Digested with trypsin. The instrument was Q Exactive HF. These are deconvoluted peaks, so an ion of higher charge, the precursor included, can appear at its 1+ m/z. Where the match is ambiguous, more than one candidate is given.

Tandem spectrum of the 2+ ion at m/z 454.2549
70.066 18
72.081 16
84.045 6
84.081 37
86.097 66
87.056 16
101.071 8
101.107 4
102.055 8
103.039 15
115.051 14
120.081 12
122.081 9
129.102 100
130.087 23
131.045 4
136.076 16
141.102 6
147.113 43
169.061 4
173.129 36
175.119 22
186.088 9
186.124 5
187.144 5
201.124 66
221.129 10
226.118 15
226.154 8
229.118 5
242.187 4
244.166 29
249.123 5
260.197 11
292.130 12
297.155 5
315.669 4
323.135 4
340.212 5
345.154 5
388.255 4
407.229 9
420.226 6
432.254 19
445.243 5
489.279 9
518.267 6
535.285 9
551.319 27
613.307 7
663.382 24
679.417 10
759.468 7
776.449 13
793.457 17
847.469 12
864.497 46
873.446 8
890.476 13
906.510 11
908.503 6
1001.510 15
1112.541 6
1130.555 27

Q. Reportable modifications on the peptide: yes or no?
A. Yep: carbamylation on the N-terminus.

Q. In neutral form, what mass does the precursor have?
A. 906.495 Da, obtained as 2 × (m/z − 1.00728).

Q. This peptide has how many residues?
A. Peptide length = 7 residues.

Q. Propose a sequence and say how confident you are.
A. [Carbamyl]-ANKYQIK
ID confidence: 90%

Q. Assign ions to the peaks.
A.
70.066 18 none
72.081 16 none
84.045 6 Imm-Q-NH3
84.081 37 Imm-K-NH3
86.097 66 Imm-L/I
87.056 16 a1
101.071 8 Imm-Q
101.107 4 Imm-K
102.055 8 none
103.039 15 none
115.051 14 b1
120.081 12 none
122.081 9 none
129.102 100 y1-H2O
130.087 23 y1-NH3
131.045 4 none
136.076 16 Imm-Y
141.102 6 none
147.113 43 y1
169.061 4 none
173.129 36 none
175.119 22 none
186.088 9 none
186.124 5 none
187.144 5 none
201.124 66 none
221.129 10 none
226.118 15 none
226.154 8 none
229.118 5 none
242.187 4 y2-H2O
244.166 29 none
249.123 5 none
260.197 11 y2
292.130 12 none
297.155 5 none
315.669 4 none
323.135 4 none
340.212 5 y5++
345.154 5 none
388.255 4 y3
407.229 9 none
420.226 6 internal KYQ
432.254 19 none
445.243 5 none
489.279 9 none
518.267 6 none
535.285 9 none
551.319 27 y4
613.307 7 none
663.382 24 none
679.417 10 y5
759.468 7 none
776.449 13 none
793.457 17 y6
847.469 12 none
864.497 46 none
873.446 8 none
890.476 13 none
906.510 11 none
908.503 6 none
1001.510 15 none
1112.541 6 none
1130.555 27 none